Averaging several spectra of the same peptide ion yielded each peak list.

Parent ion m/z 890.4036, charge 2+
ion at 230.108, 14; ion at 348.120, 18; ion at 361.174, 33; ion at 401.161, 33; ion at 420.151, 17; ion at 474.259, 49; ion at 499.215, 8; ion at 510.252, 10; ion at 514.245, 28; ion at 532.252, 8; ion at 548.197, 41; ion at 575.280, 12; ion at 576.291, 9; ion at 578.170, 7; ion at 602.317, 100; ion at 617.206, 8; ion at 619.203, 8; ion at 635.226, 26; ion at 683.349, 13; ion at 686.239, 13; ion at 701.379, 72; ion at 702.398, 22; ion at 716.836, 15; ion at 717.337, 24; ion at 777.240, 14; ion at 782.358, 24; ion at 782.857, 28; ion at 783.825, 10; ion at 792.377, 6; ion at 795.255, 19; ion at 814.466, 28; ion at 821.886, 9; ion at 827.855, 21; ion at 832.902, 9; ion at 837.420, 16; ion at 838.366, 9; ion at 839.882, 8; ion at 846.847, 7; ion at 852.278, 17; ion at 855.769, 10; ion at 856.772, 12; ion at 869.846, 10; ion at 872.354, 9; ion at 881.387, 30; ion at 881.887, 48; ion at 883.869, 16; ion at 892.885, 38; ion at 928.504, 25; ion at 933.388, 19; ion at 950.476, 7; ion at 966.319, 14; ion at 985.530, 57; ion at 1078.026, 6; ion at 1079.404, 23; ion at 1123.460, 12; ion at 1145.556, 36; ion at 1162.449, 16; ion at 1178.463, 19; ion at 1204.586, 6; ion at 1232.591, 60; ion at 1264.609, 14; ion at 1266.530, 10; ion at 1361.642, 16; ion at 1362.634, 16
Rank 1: TDMAESC(+57.02)GNLVQIADR [99%]
Chemical formula: C70H118N22O28S2
Share of listed intensity explained: 65%
Stretches of unproven order: A14-R16
Peaks accounted for:
ion	m/z
y3	361.174
y4	474.259
y5	602.317
y6	701.379
y7	814.466
y8	928.504
y9	985.530
y10	1145.556
y11	1232.591
y12	1361.642
y13²⁺	716.836
y14²⁺	782.358
y15²⁺	839.882
b3	348.120
b5	548.197
b6	635.226
b7	795.255
b8	852.278
b9	966.319
b10	1079.404
b11	1178.463
b6-H2O	617.206
b7-H2O	777.240
precursor-H2O²⁺	881.387
precursor-NH3²⁺	881.887
y13²⁺ 13C	717.337
y14²⁺ 13C	782.857
y12 13C	1362.634

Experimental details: The biological material was derived from Zea mays. Precursors were fragmented using CID.